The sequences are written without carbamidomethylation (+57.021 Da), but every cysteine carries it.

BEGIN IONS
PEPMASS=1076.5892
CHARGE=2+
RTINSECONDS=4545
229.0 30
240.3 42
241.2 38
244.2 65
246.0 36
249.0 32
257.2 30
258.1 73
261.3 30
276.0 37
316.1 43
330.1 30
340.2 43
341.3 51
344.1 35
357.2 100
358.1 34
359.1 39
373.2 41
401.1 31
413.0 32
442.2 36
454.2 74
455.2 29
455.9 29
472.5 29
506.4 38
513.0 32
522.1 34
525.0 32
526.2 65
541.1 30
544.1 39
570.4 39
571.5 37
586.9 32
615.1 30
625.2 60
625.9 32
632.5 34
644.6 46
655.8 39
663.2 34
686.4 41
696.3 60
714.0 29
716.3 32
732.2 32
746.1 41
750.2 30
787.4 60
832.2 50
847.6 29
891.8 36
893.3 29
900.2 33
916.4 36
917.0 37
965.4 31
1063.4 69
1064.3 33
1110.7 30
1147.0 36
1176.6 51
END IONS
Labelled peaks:
344.1 b5
357.2 y3
358.1 y3 M+1
526.2 b7-H2O
544.1 b7
686.4 y6
696.3 b9-H2O
787.4 y7
1063.4 y9
1064.3 y9 M+1
1176.6 y10
Match: GSAAGSLVAYVLYITDVDPIK
Match confidence: 0.90
Formula: C99H158N22O31
Calculated mass: 2151.1463 Da
Error: +8.1 ppm
Explained intensity: 23%
Cleavages seen: 7 of 20
Protein match: DNA polymerase III subunit alpha (dnaE, O34623)
Protein positions: 344-364

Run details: The biological material was derived from Bacillus subtilis subsp. subtilis NCIB 3610 = ATCC 6051 = DSM 10. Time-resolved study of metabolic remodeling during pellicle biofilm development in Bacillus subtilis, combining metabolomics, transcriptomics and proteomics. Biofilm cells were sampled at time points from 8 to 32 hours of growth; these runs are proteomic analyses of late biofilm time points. Recorded for this sample: strain: NCIB 3610; material: pellicle biofilm cells; time: 32 h. Cleaved with trypsin. The fragments were produced by HCD. Fragment tolerance: 0.5 m/z.